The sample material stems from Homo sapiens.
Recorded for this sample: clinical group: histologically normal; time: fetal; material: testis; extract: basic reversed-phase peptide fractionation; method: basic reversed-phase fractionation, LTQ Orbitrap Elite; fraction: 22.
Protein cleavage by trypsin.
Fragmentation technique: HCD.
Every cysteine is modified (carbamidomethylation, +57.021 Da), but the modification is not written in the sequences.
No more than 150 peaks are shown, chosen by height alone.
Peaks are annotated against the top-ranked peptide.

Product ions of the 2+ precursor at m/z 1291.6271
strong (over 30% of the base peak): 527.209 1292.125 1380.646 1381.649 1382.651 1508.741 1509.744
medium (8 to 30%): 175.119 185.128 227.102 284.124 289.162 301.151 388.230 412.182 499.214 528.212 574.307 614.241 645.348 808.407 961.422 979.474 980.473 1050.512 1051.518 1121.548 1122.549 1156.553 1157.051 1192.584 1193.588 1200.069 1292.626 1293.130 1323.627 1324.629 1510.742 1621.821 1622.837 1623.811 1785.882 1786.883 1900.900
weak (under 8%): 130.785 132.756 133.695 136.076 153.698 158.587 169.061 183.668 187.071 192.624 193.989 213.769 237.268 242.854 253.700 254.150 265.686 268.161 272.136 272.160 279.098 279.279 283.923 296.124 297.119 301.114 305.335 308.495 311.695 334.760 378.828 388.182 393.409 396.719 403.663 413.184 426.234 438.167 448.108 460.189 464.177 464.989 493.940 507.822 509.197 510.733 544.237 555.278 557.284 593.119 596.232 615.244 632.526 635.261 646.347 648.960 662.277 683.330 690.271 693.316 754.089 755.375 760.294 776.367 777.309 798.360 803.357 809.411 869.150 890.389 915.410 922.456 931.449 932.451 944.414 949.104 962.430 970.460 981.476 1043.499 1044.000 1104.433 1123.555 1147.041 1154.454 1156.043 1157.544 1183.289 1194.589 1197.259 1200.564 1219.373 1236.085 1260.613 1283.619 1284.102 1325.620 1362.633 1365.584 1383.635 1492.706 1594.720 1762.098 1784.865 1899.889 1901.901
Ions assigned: 1381.649 y13 iso1, 1380.646 y13, 1509.744 y14 iso1, 1508.741 y14, 1382.651 y13 iso2, 527.209 internal-PEGQD, 1193.588 y11 iso1, 1192.584 y11, 1050.512 y9, 412.182 internal-PEGQ, 289.162 y2, 1122.549 y10 iso1, 1510.742 y14 iso2, 1121.548 y10, 1324.629 y12 iso1, 185.128 b2, 175.119 y1, 980.473 y8 iso1, 528.212 internal-PEGQD iso1, 574.307 y4, 979.474 y8, 1051.518 y9 iso1, 1323.627 y12, 645.348 y5, 1621.821 y15, 284.124 internal-PEG, 388.230 y3, 961.422 b9, 808.407 y6, 962.430 b9 iso1, 301.114 internal-GQD, 557.284 y4-NH3, 981.476 y8 iso2, 1325.620 y12 iso2, 1194.589 y11 iso2, 464.177 internal-GQDY, 272.136 y2-NH3, 690.271 internal-PEGQDY, 646.347 y5 iso1, 1156.043 y21^2, 922.456 y7, 272.160 b3, 1123.555 y10 iso2, 683.330 b7, 1147.041 y21-H2O^2, 555.278 b6, 413.184 internal-PEGQ iso1, 798.360 b8, 809.411 y6 iso1, 136.076 Imm-Y, 254.150 b3-H2O
Best candidate: IASPEGQDYLKGMAAAGNYAWVNR (firm)
Mods: none
Calculated monoisotopic mass: 2581.2384 Da
Mass error: +0.5 ppm
Intensity explained: 59%
Protein match: RNA-splicing ligase RtcB homolog (RTCB, Q9Y3I0)
Protein positions: 298-321
Organism: Homo sapiens
Neutral mass: 2581.240 Da
Residues whose order the peaks leave open: I1-A2, P4-G6